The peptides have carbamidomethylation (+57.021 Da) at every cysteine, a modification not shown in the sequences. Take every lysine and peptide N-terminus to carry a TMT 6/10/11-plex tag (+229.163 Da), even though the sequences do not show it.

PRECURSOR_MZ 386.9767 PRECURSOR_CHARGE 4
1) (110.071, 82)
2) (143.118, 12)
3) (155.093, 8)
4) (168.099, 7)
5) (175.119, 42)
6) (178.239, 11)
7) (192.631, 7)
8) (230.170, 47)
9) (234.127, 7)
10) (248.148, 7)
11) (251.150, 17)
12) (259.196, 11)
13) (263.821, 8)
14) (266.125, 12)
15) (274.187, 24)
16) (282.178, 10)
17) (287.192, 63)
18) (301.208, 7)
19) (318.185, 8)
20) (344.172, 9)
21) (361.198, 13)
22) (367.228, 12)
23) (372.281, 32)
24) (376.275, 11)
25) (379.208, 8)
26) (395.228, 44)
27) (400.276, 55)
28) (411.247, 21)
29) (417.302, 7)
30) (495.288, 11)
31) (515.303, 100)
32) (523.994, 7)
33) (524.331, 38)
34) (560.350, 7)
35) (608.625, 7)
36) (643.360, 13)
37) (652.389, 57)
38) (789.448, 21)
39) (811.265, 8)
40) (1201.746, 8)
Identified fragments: 175.119 -> y_1, 274.187 -> y_2, 411.247 -> y_3, 524.331 -> y_4, 652.389 -> y_5, 789.448 -> y_6, 395.228 -> y_6(2+), 263.821 -> y_6(3+), 287.192 -> b_1, 400.276 -> b_2, 515.303 -> b_3, 643.360 -> b_5, 318.185 -> y_5-NH3(2+), 259.196 -> a_1, 372.281 -> a_2, 251.150 -> internal-LH, 266.125 -> internal-HQ, 379.208 -> internal-LHQ, 110.071 -> imm(H), 230.170 -> whole tag
Rank 1: GLDAGLHQLHVR 99%
PTMs: only the fixed ones
Error: -0.6 ppm
Explained intensity: 80%
Bonds covered: 10 of 11
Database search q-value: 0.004
Observed mass: 1543.878 Da
Order not shown by the fragments: A4-G5

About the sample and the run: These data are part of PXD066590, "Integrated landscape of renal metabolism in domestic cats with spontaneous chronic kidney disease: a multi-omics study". This one is from Felis catus. Sample details: material: kidney medulla. Digestion was done with trypsin. The measurements were made on Orbitrap Fusion Lumos.